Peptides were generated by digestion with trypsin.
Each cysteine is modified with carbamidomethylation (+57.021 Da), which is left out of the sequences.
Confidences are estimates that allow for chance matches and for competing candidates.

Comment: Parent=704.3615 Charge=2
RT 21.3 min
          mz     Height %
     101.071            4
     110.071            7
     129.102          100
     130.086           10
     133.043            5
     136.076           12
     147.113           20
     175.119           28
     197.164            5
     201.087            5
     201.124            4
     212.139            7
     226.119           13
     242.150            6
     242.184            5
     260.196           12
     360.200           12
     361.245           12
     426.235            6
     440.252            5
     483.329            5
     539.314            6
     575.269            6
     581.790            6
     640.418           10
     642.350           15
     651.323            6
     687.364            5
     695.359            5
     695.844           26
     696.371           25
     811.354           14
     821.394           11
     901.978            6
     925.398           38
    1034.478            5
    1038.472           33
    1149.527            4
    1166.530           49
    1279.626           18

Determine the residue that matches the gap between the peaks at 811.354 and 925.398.
Difference 114.044, in line with asparagine (N) (residue mass 114.043).

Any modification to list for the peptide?
None to report.

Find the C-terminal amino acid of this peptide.
R, arginine.

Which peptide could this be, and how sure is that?
1. KIQINCYQGQR 99%

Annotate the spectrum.
y9 (1166.530), y7 (925.398), y8 (1038.472), y1 (175.119), parent-17^2+ (695.844), y10 (1279.626), y6 (811.354), imm. Y (136.076), y3 (360.200), y5 (651.323), internal IQ (242.150), b4 (483.329), parent-18^2+ (695.359), imm. C(cam) (133.043), b2 (242.184), imm. Q (101.071)